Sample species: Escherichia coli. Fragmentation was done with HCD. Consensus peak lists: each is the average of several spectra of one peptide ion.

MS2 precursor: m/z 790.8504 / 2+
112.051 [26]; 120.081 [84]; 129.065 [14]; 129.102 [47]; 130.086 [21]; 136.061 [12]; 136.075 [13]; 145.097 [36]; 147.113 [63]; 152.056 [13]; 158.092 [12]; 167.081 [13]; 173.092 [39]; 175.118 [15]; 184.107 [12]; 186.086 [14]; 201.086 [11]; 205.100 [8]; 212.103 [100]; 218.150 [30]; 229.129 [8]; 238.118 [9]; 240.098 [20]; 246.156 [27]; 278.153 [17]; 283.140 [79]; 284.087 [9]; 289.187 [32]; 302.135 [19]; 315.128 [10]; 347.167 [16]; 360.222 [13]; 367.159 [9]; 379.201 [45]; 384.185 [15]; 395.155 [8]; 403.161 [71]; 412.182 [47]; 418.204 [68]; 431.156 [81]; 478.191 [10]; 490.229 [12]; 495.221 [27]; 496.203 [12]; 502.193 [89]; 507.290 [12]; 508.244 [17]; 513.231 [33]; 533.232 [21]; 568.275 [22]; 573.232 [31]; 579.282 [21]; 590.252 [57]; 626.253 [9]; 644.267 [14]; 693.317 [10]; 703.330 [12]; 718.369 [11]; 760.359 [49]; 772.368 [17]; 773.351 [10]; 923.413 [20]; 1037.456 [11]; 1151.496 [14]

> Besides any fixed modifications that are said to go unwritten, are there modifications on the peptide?
The answer is yes: deamidation on N11.

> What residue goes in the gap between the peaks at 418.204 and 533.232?
Here the gap is 115.028, a match for asparagine (N) with deamidation with its residue mass of 115.027.

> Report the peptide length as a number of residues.
Number of residues: 15.

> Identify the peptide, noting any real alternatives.
TAEQNNYGIGN[Deamidated]GDRA (0.99)

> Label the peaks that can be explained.
246.16 y2 | 418.20 y4 | 533.23 y5 | 590.25 y6 | 703.33 y7 | 760.36 y8 | 923.41 y9 | 1037.46 y10 | 1151.50 y11 | 173.09 b2 | 302.14 b3 | 229.13 y2-NH3 | 412.18 b4-H2O | 145.10 a2 | 136.08 imm. Y

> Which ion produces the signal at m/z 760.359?
m/z 760.359 corresponds to y8, i.e. the last 8 residues (GIGNGDRA), charge 1+.

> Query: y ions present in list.
y2, y4, y5, y6, y7, y8, y9, y10 and y11.

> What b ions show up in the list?
b2 and b3.